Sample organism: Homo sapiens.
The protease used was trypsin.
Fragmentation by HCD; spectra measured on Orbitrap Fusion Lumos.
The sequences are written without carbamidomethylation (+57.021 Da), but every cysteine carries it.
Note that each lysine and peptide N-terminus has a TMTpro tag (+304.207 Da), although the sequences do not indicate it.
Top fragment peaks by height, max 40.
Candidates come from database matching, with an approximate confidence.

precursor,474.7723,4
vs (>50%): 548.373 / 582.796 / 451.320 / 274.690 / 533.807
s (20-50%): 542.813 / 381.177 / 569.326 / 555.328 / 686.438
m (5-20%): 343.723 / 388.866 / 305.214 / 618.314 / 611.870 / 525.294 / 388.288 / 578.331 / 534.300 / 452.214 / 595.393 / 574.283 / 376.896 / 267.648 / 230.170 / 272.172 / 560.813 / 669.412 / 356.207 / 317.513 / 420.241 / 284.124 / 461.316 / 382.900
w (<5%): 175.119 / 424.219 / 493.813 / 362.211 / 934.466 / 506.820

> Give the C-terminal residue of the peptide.
Lysine [K].

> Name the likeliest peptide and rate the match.
RRS[+79.9663]PPADAIPK (firm, 99%)

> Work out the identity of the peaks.
mz,ion
274.690,y2++
284.124,internal PAD
305.214,intact tag
343.723,b3-H3PO4++
381.177,internal PPAD
388.866,b7+++
451.320,y1
452.214,internal PPADA
461.316,b1
533.807,b7-H3PO4++
548.373,y2
569.326,b8-H3PO4++
574.283,b7-NH3++
582.796,b7++
618.314,b8++
686.438,b3-H3PO4

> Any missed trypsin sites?
Count: 2. Location: after R1 and R2.